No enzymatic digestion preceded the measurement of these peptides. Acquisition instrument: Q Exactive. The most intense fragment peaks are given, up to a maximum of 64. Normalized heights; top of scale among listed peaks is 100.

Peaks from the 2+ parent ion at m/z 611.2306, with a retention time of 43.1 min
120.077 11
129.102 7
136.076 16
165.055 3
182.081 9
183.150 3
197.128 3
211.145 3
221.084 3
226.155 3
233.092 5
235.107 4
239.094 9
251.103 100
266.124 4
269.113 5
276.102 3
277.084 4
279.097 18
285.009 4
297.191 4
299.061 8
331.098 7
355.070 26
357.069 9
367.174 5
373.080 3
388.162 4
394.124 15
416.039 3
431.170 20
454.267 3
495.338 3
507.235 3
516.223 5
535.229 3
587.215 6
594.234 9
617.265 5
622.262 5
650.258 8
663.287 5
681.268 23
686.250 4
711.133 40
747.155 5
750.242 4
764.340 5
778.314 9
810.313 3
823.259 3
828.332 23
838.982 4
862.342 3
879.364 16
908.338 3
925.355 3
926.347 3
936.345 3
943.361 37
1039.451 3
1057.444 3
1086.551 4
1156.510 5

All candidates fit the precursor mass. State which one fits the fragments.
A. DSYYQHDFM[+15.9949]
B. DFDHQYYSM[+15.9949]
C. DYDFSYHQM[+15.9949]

C, namely DYDFSYHQM[+15.9949]. b and y ions that find a matching peak: 0 for A, 0 for B and 7 for C.

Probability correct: 99%
Fragment annotation: a2 = 251.10, y7 = 943.36, y6 = 828.33, y5 = 681.27, y3 = 431.17, b2 = 279.10, y7-CH4SO = 879.36, immonium Y = 136.08, b3 = 394.12, y4 = 594.23, y6-CH4SO = 764.34, internal SYHQ = 516.22, y5-CH4SO = 617.27, y3-CH4SO = 367.17, internal FS = 235.11, y2-NH3 = 277.08, internal HQ = 266.12, internal SYH = 388.16, y7-H2O = 925.36, y2-H2O = 276.10, internal FSYH = 535.23